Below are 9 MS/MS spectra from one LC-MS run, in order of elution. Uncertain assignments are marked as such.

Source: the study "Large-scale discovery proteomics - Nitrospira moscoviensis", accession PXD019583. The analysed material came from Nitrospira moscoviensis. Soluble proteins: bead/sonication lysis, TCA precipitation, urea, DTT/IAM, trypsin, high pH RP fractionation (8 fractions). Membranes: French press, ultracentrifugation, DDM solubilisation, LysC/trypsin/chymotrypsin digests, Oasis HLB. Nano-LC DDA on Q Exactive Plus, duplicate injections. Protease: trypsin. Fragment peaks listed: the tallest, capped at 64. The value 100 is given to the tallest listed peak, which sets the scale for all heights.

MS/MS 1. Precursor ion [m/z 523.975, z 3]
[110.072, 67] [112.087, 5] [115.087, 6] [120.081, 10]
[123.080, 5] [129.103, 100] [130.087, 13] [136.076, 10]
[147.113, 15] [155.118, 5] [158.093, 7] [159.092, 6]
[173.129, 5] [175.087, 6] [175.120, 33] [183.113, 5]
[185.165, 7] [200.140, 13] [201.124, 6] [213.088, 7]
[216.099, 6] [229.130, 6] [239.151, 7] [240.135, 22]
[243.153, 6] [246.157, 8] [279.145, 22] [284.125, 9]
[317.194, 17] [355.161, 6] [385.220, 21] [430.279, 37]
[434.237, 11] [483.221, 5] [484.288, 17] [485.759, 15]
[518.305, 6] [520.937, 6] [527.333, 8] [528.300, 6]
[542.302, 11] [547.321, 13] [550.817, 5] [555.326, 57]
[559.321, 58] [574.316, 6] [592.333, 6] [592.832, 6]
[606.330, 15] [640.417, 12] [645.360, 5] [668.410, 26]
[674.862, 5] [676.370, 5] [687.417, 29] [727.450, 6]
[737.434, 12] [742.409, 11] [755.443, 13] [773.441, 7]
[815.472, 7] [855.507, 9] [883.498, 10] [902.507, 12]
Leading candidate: RLDVALSQKEIAAR
Match probability: 0.99
Labelled peaks:
imm R-NH3: 112.087
y_1-NH3: 158.093
internal LS-CO: 173.129
y_1: 175.120
internal LS-H2O: 183.113
internal LS: 201.124
internal SQ: 216.099
y_2-NH3: 229.130
y_2: 246.157
y_3: 317.194
b_3: 385.220
y_4: 430.279
b_4: 484.288
precursor-NH3 3+: 518.305
a_5: 527.333
b_5: 555.326
y_5: 559.321
a_6: 640.417
b_6: 668.410
y_6: 687.417
a_7: 727.450
b_7-H2O: 737.434
b_7: 755.443
y_7: 815.472
a_8: 855.507
b_8: 883.498
y_8: 902.507

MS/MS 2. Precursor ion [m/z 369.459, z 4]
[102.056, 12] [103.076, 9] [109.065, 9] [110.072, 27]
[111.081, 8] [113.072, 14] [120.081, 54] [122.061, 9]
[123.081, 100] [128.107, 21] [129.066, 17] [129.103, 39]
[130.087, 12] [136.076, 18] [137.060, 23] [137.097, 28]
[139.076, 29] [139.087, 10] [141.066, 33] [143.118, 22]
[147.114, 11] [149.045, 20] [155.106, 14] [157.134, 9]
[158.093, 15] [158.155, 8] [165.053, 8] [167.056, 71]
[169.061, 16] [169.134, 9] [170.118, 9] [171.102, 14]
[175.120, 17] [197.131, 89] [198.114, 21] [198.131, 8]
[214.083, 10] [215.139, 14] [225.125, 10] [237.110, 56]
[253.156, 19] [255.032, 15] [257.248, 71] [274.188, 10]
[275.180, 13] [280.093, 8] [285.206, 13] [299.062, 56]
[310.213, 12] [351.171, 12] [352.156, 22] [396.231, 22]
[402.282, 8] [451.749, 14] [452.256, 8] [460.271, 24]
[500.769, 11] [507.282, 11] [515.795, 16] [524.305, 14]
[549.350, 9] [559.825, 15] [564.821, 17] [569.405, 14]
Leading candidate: ELNAQVRDFVRK
Match probability: 0.99
Labelled peaks:
a_1: 102.056
imm F: 120.081
y_1-H2O: 129.103
y_1-NH3: 130.087
y_1: 147.114
a_2: 215.139
b_2-H2O: 225.125
y_4 2+: 275.180
y_2-H2O: 285.206
y_3: 402.282
y_7 2+: 460.271
y_8-NH3 2+: 515.795
y_8 2+: 524.305
y_4: 549.350
y_9 2+: 559.825

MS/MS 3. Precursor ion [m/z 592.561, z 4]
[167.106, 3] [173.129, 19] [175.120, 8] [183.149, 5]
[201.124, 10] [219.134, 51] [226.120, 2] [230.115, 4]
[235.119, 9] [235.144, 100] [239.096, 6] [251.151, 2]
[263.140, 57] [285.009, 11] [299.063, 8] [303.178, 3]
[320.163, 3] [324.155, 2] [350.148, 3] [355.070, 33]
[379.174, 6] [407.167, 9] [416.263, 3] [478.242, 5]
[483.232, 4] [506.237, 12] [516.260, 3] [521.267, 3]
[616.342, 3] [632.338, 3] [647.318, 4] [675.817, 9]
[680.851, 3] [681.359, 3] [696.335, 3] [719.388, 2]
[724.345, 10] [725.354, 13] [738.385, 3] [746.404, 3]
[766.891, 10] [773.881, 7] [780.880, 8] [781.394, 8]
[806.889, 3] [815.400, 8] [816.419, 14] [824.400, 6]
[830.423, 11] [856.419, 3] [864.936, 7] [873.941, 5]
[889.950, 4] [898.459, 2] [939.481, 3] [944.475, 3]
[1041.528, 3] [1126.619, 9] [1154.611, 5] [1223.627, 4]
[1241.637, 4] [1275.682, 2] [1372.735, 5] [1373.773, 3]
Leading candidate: LSSTLATMLASGVQLLDAM[Oxidation]DVSK
Match probability: 0.50
Alternatives: LSSTLATM[Oxidation]LASGVQLLDAMDVSK - 0.10; other - 0.40
The peaks do not settle the modification site.
Labelled peaks, taking the likeliest candidate:
a_2: 173.129
b_2: 201.124
y_13-H2O 2+: 680.851
y_14 2+: 725.354
y_8-CH4SO: 830.423

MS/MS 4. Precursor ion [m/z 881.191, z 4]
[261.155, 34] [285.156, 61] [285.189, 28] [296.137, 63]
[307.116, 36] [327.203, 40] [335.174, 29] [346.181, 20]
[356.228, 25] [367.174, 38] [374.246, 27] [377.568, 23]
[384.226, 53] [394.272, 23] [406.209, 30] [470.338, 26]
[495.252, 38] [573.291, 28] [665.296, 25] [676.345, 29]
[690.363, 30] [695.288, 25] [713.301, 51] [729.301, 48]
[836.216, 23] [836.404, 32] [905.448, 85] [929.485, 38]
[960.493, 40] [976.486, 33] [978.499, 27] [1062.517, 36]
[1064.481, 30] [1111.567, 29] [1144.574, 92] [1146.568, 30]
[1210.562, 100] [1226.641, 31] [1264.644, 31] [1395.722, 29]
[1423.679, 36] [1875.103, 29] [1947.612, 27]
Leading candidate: SHAAGGM[Oxidation]TPPAALTPSHAPSVPAPSAPAAGSAAMNINK
Match probability: 0.90
Labelled peaks:
y_2: 261.155
b_3: 296.137
y_3-H2O: 356.228
b_4: 367.174
y_3: 374.246
y_6: 690.363
b_8: 729.301
b_18 2+: 836.404
y_9: 905.448
y_10: 976.486
y_12: 1144.574
y_27 2+: 1264.644

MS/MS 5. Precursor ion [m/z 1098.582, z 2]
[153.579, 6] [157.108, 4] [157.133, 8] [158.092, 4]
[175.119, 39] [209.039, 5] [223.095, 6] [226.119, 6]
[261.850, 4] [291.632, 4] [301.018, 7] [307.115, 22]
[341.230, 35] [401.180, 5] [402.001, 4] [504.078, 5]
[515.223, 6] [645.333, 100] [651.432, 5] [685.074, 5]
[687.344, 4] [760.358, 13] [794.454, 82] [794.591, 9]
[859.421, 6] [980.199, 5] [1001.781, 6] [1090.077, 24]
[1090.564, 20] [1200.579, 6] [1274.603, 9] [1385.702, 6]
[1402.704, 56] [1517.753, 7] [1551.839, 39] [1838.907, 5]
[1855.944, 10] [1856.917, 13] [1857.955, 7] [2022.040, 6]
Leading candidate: ALRPQIDKGNIMVDLNNER
Match probability: 0.90
Labelled peaks:
y_1-H2O: 157.108
a_2: 157.133
y_1-NH3: 158.092
y_1: 175.119
internal PQ: 226.119
b_3: 341.230
y_3-NH3: 401.180
y_4-NH3: 515.223
y_5: 645.333
y_6: 760.358
b_7: 794.454
y_7: 859.421
precursor-NH3 2+: 1090.077
y_10-NH3: 1200.579
y_11: 1274.603
y_12-NH3: 1385.702
y_12: 1402.704
y_13: 1517.753
b_14: 1551.839
y_16-NH3: 1838.907
y_16: 1855.944
b_18: 2022.040

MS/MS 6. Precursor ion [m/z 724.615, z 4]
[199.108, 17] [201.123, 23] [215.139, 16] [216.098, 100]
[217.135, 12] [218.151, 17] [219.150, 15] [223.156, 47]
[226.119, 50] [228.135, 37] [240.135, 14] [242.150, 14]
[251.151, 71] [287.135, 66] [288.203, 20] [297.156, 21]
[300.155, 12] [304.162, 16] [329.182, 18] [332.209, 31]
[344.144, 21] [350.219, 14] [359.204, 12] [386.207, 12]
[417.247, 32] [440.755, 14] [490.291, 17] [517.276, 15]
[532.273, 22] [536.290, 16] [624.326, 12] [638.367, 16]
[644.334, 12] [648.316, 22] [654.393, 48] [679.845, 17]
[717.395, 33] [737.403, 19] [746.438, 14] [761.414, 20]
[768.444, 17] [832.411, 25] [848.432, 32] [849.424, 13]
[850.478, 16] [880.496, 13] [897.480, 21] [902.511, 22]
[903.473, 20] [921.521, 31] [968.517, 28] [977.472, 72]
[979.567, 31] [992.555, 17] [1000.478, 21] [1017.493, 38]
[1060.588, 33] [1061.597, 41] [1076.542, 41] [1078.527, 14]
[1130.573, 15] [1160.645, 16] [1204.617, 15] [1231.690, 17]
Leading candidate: HLVFSSTADGKSQIYMINADGKDLER
Match probability: 0.90
Labelled peaks:
a_2: 223.156
b_2: 251.151
y_2-NH3: 287.135
y_2: 304.162
internal SQI: 329.182
b_3-H2O: 332.209
b_3: 350.219
y_6 2+: 359.204
y_3: 417.247
y_4: 532.273
b_13 2+: 679.845
y_6: 717.395
y_7: 832.411
y_23 3+: 849.424
y_9-NH3: 1000.478
y_9: 1017.493
y_10: 1130.573

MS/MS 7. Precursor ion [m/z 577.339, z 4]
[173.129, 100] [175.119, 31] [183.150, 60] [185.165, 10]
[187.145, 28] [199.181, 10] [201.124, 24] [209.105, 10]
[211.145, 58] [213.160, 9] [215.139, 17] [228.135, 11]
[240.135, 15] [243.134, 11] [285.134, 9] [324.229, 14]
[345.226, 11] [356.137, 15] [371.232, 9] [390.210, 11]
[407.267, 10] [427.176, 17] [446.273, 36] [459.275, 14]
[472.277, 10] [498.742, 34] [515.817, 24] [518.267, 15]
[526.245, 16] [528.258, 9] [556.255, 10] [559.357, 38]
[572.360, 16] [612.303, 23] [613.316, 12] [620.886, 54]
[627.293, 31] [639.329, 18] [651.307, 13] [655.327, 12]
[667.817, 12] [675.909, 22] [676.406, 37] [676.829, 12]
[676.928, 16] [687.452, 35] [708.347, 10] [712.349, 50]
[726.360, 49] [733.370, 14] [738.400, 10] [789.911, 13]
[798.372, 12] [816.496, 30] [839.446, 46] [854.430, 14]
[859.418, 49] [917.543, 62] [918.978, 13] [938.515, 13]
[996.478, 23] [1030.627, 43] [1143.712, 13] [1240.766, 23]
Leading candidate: SLSMHAVLVQPLLTEKITGLR
Match probability: 0.99
Labelled peaks:
a_2: 173.129
y_1: 175.119
internal PL-CO: 183.150
internal VL-CO: 185.165
internal LT-CO: 187.145
b_2: 201.124
internal HA: 209.105
internal PL: 211.145
internal VL: 213.160
internal LT: 215.139
internal VQ: 228.135
internal PLL: 324.229
y_3: 345.226
internal SMH: 356.137
internal EKI: 371.232
internal SMHA: 427.176
y_4: 446.273
y_8 2+: 459.275
internal LTEK: 472.277
y_9 2+: 515.817
a_5: 528.258
b_5: 556.255
y_5: 559.357
y_10 2+: 572.360
y_11 2+: 620.886
b_6: 627.293
y_12-H2O 2+: 675.909
y_12-NH3 2+: 676.406
y_6: 687.452
b_7-H2O: 708.347
b_7: 726.360
y_7: 816.496
b_8: 839.446
y_8: 917.543
b_9: 938.515
y_9: 1030.627
y_10: 1143.712
y_11: 1240.766
Probable second peptide in the scan: GVVTIKELLEAGVHFGHQTNR [z=4] - y_3 390.210, y_4 518.267, y_5 655.327, y_6 712.349, y_7 859.418, y_8 996.478

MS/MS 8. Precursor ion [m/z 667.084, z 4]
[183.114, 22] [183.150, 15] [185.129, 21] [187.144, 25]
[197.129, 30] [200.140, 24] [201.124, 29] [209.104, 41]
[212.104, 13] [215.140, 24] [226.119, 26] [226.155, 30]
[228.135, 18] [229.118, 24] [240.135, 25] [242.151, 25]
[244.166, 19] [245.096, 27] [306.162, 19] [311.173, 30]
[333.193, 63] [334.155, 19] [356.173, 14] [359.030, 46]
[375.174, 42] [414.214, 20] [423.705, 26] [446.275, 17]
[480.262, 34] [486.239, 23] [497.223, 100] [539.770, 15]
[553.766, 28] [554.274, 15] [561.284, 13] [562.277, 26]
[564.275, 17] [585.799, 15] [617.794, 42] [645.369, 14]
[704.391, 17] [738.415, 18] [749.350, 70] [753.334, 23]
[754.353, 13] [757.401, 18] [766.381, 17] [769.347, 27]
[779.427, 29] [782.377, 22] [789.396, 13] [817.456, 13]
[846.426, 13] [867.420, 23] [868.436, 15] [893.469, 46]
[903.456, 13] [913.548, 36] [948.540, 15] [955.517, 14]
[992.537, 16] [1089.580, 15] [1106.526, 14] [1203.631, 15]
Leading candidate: AHFAHGQPM[Oxidation]LQVEGGPVNIWFWK
Match probability: 0.99
Labelled peaks:
b_2: 209.104
internal GGP: 212.104
internal PVN: 311.173
y_2: 333.193
b_3: 356.173
b_7 2+: 375.174
internal NIW: 414.214
b_8 2+: 423.705
y_3: 480.262
internal QPM[Oxidation]L: 486.239
b_9 2+: 497.223
b_10 2+: 553.766
internal NIWF: 561.284
b_5: 564.275
b_11 2+: 617.794
b_7: 749.350
internal PVNIWF: 757.401
y_5: 779.427
y_6: 893.469
y_7: 992.537
b_10: 1106.526
y_10: 1203.631

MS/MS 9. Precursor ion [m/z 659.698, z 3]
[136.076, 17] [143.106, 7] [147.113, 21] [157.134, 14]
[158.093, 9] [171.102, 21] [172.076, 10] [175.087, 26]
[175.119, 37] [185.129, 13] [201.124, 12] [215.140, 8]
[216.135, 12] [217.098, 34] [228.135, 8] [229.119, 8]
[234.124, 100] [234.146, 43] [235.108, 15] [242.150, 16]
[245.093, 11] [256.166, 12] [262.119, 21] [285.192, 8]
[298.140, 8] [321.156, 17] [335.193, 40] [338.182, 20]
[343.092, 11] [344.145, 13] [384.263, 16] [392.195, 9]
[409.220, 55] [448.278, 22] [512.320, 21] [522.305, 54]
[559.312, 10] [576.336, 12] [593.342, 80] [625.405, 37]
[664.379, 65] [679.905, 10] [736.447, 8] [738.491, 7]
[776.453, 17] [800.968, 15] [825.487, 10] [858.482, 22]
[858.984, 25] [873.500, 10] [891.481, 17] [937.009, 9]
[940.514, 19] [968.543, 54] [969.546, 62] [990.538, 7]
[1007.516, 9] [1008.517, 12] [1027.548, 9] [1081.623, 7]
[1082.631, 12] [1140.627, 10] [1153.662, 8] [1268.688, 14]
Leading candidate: NFDELLRVVDSLQLTSK
Match probability: 0.99
Labelled peaks:
y_1: 147.113
y_2-H2O: 216.135
a_2: 234.124
y_2: 234.146
b_2-NH3: 245.093
b_2: 262.119
y_3: 335.193
y_4: 448.278
internal ELLR: 512.320
y_5-NH3: 559.312
y_5: 576.336
y_12 2+: 679.905
y_13 2+: 736.447
y_7: 776.453
y_14 2+: 800.968
y_15 2+: 858.482
y_15 2+ 13C: 858.984
y_8: 891.481